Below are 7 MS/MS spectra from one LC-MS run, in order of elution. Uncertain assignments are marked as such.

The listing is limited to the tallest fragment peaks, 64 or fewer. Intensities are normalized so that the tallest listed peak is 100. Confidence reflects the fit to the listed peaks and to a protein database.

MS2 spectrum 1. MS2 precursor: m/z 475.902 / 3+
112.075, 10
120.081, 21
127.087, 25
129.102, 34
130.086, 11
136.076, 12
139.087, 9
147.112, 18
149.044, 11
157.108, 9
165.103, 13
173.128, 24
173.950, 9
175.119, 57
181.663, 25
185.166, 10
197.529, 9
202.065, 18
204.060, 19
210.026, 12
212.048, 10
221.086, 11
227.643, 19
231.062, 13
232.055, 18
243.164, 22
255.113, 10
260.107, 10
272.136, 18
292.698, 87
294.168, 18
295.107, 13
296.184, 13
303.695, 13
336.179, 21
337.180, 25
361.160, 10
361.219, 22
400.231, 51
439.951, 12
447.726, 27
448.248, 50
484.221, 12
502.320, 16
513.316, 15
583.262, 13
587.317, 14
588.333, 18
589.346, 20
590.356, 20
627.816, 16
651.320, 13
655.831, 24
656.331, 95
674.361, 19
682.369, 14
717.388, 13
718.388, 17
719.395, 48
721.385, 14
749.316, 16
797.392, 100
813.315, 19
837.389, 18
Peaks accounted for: nothing assigned
Leading candidate: unidentified

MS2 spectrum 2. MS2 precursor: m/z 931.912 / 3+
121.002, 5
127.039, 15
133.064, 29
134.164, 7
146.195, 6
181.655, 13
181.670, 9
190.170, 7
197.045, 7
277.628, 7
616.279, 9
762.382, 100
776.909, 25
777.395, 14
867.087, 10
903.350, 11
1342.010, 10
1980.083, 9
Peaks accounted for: nothing assigned
Leading candidate: no reliable match

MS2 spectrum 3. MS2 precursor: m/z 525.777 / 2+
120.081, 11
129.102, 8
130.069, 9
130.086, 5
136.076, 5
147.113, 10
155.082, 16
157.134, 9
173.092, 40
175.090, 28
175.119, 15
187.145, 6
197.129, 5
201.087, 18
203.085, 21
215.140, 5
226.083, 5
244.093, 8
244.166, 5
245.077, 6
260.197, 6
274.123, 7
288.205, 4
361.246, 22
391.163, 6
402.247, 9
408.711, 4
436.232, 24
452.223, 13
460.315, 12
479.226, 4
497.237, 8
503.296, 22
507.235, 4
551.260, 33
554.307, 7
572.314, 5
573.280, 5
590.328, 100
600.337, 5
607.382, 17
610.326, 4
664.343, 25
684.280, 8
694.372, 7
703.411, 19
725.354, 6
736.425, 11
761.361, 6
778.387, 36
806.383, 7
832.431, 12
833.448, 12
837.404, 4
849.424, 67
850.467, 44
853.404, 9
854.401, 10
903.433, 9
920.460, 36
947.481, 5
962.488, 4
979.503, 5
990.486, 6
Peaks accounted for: nothing assigned
Leading candidate: not identified
Part of the spectrum fits: QKQELDEISTNIR (3+, m/z 525.28): y1 175.119, y2 288.205, y3 402.247, y4 503.296, y5 590.328, y6 703.411, y8 947.481

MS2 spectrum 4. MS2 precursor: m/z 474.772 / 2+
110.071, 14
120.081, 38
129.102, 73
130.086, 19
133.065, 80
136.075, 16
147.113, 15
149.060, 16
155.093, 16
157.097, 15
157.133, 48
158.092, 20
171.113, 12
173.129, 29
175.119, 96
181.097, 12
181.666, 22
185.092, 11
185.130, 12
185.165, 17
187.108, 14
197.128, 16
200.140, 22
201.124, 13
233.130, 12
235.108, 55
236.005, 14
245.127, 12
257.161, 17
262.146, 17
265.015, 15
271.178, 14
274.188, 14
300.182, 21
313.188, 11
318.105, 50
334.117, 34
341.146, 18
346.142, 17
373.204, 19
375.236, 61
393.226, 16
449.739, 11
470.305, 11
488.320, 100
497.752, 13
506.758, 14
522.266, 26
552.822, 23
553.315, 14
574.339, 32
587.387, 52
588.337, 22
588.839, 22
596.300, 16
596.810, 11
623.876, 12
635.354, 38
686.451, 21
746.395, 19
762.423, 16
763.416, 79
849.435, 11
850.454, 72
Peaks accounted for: nothing assigned
Leading candidate: not identified

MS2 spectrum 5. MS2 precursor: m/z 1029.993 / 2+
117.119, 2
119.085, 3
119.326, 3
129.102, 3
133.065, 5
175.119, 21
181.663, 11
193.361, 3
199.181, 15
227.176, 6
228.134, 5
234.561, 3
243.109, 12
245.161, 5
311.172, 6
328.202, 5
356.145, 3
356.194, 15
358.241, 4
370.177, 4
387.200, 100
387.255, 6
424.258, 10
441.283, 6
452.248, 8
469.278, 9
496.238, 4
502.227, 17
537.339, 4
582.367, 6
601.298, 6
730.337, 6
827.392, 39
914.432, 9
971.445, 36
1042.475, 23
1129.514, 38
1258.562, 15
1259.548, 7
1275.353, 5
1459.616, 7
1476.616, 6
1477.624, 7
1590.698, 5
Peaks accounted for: nothing assigned
Leading candidate: not identified

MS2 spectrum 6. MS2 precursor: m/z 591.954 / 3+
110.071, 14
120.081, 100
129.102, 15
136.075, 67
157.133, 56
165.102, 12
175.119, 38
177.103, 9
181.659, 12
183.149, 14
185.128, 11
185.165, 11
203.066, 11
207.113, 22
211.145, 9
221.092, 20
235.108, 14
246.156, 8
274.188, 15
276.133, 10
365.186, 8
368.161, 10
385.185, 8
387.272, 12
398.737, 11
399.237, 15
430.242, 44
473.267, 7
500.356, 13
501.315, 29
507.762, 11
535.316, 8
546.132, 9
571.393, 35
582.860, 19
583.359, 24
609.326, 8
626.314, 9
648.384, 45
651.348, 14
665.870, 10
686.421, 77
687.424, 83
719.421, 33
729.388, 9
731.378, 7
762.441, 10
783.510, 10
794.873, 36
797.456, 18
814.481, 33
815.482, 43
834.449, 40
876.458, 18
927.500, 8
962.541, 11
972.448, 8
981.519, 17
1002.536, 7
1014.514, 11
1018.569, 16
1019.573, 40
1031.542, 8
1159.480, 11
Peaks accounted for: nothing assigned
Leading candidate: no peptide assigned

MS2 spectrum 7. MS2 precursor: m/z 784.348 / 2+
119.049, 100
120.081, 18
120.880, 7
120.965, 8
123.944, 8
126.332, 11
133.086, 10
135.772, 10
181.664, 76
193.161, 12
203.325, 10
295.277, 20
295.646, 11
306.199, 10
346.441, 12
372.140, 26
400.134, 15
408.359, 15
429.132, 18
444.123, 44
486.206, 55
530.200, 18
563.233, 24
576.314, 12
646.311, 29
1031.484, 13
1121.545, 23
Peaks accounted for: nothing assigned
Leading candidate: none found

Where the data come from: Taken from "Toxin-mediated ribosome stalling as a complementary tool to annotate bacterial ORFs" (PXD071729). Sample origin: Mycobacterium tuberculosis H37Rv. The study uses induction of the ribosome-stalling toxin VapC4 in Mycobacterium tuberculosis to find newly synthesized proteins and help annotate open reading frames. A vapC4 expression plasmid was induced (or not) with anhydrotetracycline in a parental strain and a vapBC4 deletion strain, and nascent proteins were labelled and enriched. Proteolysis: trypsin. Acquisition was done on Orbitrap Eclipse.